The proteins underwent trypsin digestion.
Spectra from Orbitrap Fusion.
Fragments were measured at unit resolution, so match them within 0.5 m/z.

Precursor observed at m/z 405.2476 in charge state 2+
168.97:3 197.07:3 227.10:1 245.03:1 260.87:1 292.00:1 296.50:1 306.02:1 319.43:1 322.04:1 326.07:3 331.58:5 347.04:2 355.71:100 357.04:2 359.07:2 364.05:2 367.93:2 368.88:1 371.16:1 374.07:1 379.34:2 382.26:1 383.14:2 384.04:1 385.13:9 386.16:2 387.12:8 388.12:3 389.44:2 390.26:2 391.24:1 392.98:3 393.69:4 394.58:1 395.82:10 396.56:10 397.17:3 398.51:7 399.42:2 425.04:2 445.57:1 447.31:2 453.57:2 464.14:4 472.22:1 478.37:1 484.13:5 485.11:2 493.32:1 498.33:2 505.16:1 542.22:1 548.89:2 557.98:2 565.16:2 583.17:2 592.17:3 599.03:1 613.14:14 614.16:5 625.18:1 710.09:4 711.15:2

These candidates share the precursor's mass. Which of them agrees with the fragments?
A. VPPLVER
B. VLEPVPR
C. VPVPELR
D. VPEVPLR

Option: D; peptide: VPEVPLR.

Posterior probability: 0.90
Matched peaks:
168.97	a2
197.07	b2
326.07	b3
355.71	y6++
385.13	y3
386.16	y3 isotope
395.82	prec-H2O++
484.13	y4
485.11	y4 isotope
613.14	y5
614.16	y5 isotope